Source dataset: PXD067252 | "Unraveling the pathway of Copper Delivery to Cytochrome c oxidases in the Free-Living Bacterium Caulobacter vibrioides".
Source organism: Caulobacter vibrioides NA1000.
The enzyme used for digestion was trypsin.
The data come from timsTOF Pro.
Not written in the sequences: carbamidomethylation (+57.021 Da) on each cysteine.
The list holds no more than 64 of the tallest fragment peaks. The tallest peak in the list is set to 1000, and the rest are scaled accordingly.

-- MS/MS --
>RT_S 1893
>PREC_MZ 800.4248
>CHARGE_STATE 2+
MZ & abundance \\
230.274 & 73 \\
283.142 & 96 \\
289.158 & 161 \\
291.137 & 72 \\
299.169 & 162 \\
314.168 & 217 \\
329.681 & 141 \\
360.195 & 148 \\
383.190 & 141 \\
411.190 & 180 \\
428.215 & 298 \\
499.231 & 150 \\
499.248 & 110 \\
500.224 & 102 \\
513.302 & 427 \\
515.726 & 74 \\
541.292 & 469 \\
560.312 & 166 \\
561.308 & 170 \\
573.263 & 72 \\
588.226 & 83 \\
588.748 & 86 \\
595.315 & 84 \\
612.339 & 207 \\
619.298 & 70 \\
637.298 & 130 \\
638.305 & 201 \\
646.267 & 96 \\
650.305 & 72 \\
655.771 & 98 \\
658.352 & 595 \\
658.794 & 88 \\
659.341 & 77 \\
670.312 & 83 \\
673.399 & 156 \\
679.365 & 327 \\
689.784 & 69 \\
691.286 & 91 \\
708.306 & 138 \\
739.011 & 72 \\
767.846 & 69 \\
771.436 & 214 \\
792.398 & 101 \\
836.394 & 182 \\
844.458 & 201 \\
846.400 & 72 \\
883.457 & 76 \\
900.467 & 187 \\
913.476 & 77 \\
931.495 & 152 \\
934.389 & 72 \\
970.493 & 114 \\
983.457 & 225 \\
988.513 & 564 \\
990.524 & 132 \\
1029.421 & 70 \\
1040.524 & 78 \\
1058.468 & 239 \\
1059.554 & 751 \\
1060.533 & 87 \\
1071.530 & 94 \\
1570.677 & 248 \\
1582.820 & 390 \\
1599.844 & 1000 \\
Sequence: LEANIAGSGNITVAGGR, probability 99%
Modified residues: none; Molecular formula: C66H114N22O24; Calculated mass: 1598.8376 Da; Explained intensity: 51%; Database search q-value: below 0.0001
Identified fragments:
1599.844	precursor
1059.554	y12
988.513	y11
541.292	b5
513.302	a5
679.365	y15^2
428.215	b4
314.168	b3
612.339	b6
844.458	y9
411.190	b4-17
560.312	y6
299.169	int. ANI
289.158	y3
673.399	y7
931.495	y10
360.195	y4
970.493	y11-18
595.315	b6-17
1040.524	b11
913.476	y10-18